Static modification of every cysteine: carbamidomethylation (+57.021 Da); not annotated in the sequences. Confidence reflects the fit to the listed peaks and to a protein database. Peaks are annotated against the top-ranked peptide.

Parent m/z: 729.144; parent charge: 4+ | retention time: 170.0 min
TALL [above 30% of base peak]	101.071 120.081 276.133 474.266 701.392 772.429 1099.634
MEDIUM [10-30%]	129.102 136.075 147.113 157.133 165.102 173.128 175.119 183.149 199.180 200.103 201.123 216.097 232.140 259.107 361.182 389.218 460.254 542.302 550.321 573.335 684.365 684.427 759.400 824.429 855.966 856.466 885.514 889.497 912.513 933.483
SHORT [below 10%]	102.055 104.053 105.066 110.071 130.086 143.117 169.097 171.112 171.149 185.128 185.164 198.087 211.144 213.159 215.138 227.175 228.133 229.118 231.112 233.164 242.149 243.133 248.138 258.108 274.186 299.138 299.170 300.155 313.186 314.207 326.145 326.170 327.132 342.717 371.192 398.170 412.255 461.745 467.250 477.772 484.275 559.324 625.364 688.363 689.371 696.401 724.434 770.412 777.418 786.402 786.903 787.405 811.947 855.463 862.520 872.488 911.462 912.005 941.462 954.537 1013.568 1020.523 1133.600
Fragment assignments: 175.119 -> y1 +R, 232.140 -> y2 +G, 361.182 -> y3 +E, 474.266 -> y4 +L, 573.335 -> y5 +V, 701.392 -> y6 +Q, 772.429 -> y7 +A, 885.514 -> y8 +I, 1013.568 -> y9 +Q, 276.133 -> b2 +FQ, 389.218 -> b3 +L, 460.254 -> b4 +A, 559.324 -> b5 +V, 688.363 -> b6 +E, 759.400 -> b7 +A, 872.488 -> b8 +L, 786.402 -> b14++, 684.365 -> y6-NH3, 259.107 -> b2-NH3, 855.463 -> b8-NH3, 248.138 -> a2, 143.117 -> AV-CO internal, 157.133 -> LA-CO internal, 171.112 -> AV internal, 185.128 -> LA internal, 185.164 -> VL-CO internal, 198.087 -> QS-H2O internal, 200.103 -> AQ internal, 201.123 -> VE-CO internal, 213.159 -> VL internal, 215.138 -> LE-CO internal, 216.097 -> QS internal, 228.133 -> QV internal, 229.118 -> VE internal, 242.149 -> QL internal, 243.133 -> LE internal, 258.108 -> EQ internal, 299.170 -> QGL internal, 300.155 -> AVE internal, 313.186 -> QLA internal, 371.192 -> LEQ internal, 412.255 -> QLAV internal, 101.071 -> imm. Q, 102.055 -> imm. E, 120.081 -> imm. F, 689.371 -> b6 M+1, 786.903 -> b14++ M+1, 787.405 -> b14++ M+2, 856.466 -> b8-NH3 M+1
Likeliest peptide: FQLAVEALEQEKQGLQSQIAQVLEGR picked at isotope +1 (probable)
PTMs: none | Molecular formula: C127H210N36O42 | Explained intensity: 61% | Bond coverage: 17 of 25 | Organism: Homo sapiens | Residues the ladder does not order: F1-Q2, E9-G14, L15-S17

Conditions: The sample analysed here came from Homo sapiens. Enzyme used for proteolysis: trypsin. Precursors were fragmented using HCD.